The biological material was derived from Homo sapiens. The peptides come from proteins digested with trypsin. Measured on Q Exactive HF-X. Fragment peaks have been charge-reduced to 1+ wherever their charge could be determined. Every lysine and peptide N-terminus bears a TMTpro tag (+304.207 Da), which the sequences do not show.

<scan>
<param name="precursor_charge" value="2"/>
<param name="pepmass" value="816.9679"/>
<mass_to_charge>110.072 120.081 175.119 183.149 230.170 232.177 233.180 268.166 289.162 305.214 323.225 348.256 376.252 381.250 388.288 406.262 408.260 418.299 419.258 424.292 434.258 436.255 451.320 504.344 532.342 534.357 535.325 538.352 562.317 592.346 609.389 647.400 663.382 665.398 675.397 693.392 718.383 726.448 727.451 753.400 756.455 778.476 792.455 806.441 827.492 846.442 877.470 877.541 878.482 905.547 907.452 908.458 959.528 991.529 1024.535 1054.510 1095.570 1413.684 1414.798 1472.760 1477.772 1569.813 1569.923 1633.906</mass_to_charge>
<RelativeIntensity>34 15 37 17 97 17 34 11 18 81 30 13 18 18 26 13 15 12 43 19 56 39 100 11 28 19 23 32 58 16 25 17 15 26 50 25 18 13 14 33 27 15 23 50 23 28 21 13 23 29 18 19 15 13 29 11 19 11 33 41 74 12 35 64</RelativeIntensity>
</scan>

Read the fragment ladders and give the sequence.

Charge 2+ and m/z 816.9679 put the neutral mass of the precursor at 1631.921 Da.

Reading from the C-terminal end, the y series starts at water plus a proton (19.018):
y1 451.320: +432.302 = K(+304.21)
y2 538.352: +87.032 = S
y3 609.389: +71.037 = A
y4 756.455: +147.066 = F
y5 827.492: +71.037 = A
How far from the last y ion to MH+? 805.44 = a stretch of undetermined residues

b series, N-terminal residue first, counted from a proton (1.007):
b1 434.258: +433.251 = E with the terminal +304.21
b2 562.317: +128.059 = Q
b3 675.397: +113.080 = L/I
b4 806.441: +131.044 = M
b5 877.470: +71.029 = A
b6 1024.535: +147.065 = F
b7 1095.570: +71.035 = A
Gap between the last b ion and the whole peptide (MH+, less water): 519.35 = tentatively K(+304.21) + S, order unknown

matched_peptide = EQIMAFASK; calculated_mass = 1631.920 Da. Telling L from I takes more than these masses.

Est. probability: 99%
Peak assignments:
- 120.08: imm. F
- 305.21: whole tag
- 406.26: a1
- 434.26: b1
- 451.32: y1
- 538.35: y2
- 562.32: b2
- 609.39: y3
- 647.40: a3
- 675.40: b3
- 756.46: y4
- 806.44: b4
- 827.49: y5
- 877.47: b5
- 1024.54: b6
- 1095.57: b7